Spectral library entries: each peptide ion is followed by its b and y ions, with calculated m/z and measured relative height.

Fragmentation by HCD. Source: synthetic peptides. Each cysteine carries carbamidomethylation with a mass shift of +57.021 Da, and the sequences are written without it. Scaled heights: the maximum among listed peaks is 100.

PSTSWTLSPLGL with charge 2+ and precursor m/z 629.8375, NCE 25
132.102 12 y1
185.092 5 b2
189.123 35 y2
286.140 3 b3
302.207 5 y3
373.172 5 b4
399.260 71 y4
486.292 100 y5
559.251 13 b5
599.376 5 y6
660.299 7 b6
700.424 9 y7
773.383 24 b7
860.415 22 b8
1070.552 16 b10
1127.573 7 b11

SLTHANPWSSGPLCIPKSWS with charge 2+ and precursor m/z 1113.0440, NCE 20
439.230 12 b4
507.256 5 y4
510.267 26 b5
604.309 100 y5
624.310 51 b6
717.393 13 y6
721.363 4 b7
811.393 3 b15^2+
877.424 12 y7
907.442 11 b8
923.967 5 b17^2+
962.462 14 y17^2+
967.483 15 b18^2+
994.474 9 b9
1012.986 15 y18^2+
1060.523 36 b19^2+
1081.506 17 b10
1138.528 7 b11
1144.582 8 y10
1231.614 7 y11
1318.646 6 y12
1348.664 12 b13
1504.725 3 y13
1508.695 13 b14
1601.778 28 y14
1621.779 53 b15
1715.821 11 y15
1786.858 4 y16

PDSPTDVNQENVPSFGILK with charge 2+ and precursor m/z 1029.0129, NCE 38
147.113 25 y1
213.087 46 b2
260.197 28 y2
300.119 35 b3
373.281 9 y3
430.302 19 y4
498.219 11 b5
577.371 13 y5
613.246 27 b6
664.403 5 y6
712.315 14 b7
761.456 100 y7
860.524 6 y8
1103.609 5 y10

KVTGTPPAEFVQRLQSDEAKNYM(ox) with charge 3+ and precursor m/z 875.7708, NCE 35
166.053 100 y1
228.171 39 b2
329.117 71 y2
329.218 20 b3
386.240 8 b4
443.159 19 y3
487.287 47 b5
571.254 24 y4
584.340 5 b6
642.292 18 y5
826.960 6 b15^2+
881.473 5 b9
927.989 9 b17^2+
937.441 5 y15^2+
1021.486 21 y17^2+
1028.029 12 b19^2+
1028.541 16 b10
1070.012 64 y18^2+
1199.571 11 y21^2+

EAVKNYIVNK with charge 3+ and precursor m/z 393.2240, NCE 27
147.113 31 y1
180.616 4 y3^2+
237.158 1 y4^2+
261.156 27 y2
318.689 2 y5^2+
360.224 100 y3
439.758 11 y7^2+
473.308 23 y4
489.293 8 y8^2+
524.811 6 y9^2+
542.293 3 b5
636.372 3 y5
705.357 3 b6
750.414 4 y6

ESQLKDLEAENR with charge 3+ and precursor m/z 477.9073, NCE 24
175.119 3 y1
209.606 1 y3^2+
217.082 3 b2
245.124 14 y4^2+
289.162 22 y2
309.646 1 y5^2+
345.140 1 b3
351.177 1 b6^2+
366.188 1 y6^2+
407.719 1 b7^2+
418.204 33 y3
423.701 1 y7^2+
458.225 1 b4
472.240 1 b8^2+
487.749 29 y8^2+
489.242 100 y4
507.759 1 b9^2+
544.291 22 y9^2+
586.320 1 b5
608.320 10 y10^2+
618.284 33 y5
651.836 11 y11^2+
701.346 4 b6
731.368 2 y6
814.430 3 b7
846.395 5 y7
943.473 1 b8
974.490 1 y8
1014.510 1 b9
1087.574 1 y9